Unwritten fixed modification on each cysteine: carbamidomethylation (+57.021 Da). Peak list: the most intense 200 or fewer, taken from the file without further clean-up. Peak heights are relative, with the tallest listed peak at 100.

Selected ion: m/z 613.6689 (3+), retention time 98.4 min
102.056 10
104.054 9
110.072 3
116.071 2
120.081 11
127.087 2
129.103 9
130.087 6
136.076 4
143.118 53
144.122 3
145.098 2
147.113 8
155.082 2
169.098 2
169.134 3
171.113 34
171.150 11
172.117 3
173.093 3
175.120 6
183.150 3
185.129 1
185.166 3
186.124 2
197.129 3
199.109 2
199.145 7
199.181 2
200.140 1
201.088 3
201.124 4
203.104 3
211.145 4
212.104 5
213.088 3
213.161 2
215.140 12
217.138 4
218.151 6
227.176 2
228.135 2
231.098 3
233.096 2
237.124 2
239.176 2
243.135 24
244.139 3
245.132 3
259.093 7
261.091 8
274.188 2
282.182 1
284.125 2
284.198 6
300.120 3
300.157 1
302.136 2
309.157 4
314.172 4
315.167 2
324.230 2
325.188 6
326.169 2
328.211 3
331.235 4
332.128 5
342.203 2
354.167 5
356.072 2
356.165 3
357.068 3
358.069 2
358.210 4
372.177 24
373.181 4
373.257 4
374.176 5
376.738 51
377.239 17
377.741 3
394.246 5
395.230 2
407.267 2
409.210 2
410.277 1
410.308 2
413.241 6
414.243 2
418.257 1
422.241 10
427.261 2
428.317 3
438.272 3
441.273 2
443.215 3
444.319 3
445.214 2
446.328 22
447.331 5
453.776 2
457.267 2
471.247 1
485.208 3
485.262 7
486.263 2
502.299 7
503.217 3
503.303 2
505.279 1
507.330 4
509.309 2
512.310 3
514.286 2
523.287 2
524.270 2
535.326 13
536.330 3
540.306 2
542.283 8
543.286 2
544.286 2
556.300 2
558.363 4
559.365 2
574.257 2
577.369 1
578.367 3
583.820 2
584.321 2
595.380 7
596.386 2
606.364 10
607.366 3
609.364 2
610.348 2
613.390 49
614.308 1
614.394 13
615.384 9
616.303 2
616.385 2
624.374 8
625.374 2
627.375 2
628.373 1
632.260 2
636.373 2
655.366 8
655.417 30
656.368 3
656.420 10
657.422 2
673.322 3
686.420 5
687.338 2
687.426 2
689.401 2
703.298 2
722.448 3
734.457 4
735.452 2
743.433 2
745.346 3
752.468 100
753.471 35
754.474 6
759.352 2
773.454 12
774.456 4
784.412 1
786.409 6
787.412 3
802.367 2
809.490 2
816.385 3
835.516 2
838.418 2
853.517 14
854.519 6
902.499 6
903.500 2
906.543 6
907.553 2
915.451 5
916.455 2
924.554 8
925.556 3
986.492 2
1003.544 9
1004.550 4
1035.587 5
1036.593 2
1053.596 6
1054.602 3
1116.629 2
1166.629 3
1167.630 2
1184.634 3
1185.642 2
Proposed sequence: AVLEELMEATPPNLLAK (prob. 0.99)
Modified residues: none
Formula: C82H139N19O26S
Monoisotopic mass: 1837.9859 Da
Mass error: -0.6 ppm
Bond coverage: 15 of 16
From protein: Serine/threonine-protein kinase SMG1 (SMG1, Q96Q15)
Location: 2282-2298
Taxon: Homo sapiens
Ions assigned: y1 = 147.113 | y2 = 218.151 | y3 = 331.235 | y4 = 444.319 | y5 = 558.363 | y6 = 655.417 | y6²⁺ = 328.211 | y7 = 752.468 | y7²⁺ = 376.738 | y8 = 853.517 | y8²⁺ = 427.261 | y9 = 924.554 | y10 = 1053.596 | y11 = 1184.634 | b2 = 171.113 | b3 = 284.198 | b4 = 413.241 | b5 = 542.283 | b6 = 655.366 | b7 = 786.409 | b8 = 915.451 | b9 = 986.492 | y1-H2O = 129.103 | y1-NH3 = 130.087 | y2-H2O = 200.140 | y2-NH3 = 201.124 | y8-H2O²⁺ = 418.257 | y9-H2O = 906.543 | y9-H2O²⁺ = 453.776 | y10-H2O = 1035.587 | y11-H2O = 1166.629 | y11-H2O²⁺ = 583.820 | b4-H2O = 395.230 | b5-H2O = 524.270 | a2 = 143.118 | a5 = 514.286 | a6 = 627.375 | int(AT-CO) = 145.098 | int(AT-H2O) = 155.082 | int(AT) = 173.093 | int(LA) = 185.129 | int(VL-CO) = 185.166 | int(TP) = 199.109 | int(LL-CO) = 199.181 | int(EA) = 201.088 | int(PN) = 212.104 | int(VL) = 213.161 | int(LE-CO) = 215.140 | int(LM-CO) = 217.138 | int(LL) = 227.176 | int(NL) = 228.135 | int(EE-CO) = 231.098 | int(ME-CO) = 233.096 | int(LE) = 243.135 | int(LM) = 245.132 | int(EE) = 259.093 | int(ME) = 261.091 | int(EAT-H2O) = 284.125 | int(EAT) = 302.136 | int(PPN) = 309.157 | int(PNL) = 325.188 | int(MEA) = 332.128 | int(VLE) = 342.203 | int(LEE-H2O) = 354.167 | int(ELM-H2O) = 356.165 | int(LEE) = 372.177 | int(ELM) = 374.176 | int(PPNL) = 422.241 | int(PNLL) = 438.272 | int(LMEA) = 445.214 | int(VLEE) = 471.247 | int(LEEL) = 485.262 | int(EELM) = 503.217 | int(PNLLA) = 509.309 | int(PPNLL) = 535.326 | int(PPNLLA) = 606.364 | imm. E = 102.056 | imm. M = 104.054 | a2+i = 144.122 | b2+i = 172.117 | int(LE)+i = 244.139 | int(LEE)+i = 373.181 | y7²⁺+i = 377.239 | y7²⁺+2i = 377.741 | b4+i = 414.243 | int(LEEL)+i = 486.263 | int(PPNLL)+i = 536.330 | b5+i = 543.286 | y5+i = 559.365 | y11-H2O²⁺+i = 584.321 | int(PPNLLA)+i = 607.366 | a6+i = 628.373 | b6+i = 656.368 | y6+i = 656.420 | y6+2i = 657.422 | y7+i = 753.471 | y7+2i = 754.474 | b7+i = 787.412 | y8+i = 854.519 | y9-H2O+i = 907.553 | b8+i = 916.455 | y9+i = 925.556 | y10-H2O+i = 1036.593 | y10+i = 1054.602 | y11-H2O+i = 1167.630 | y11+i = 1185.642

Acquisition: Sampled organism(s): Homo sapiens. For digestion, trypsin was used. MS/MS fragmentation: HCD.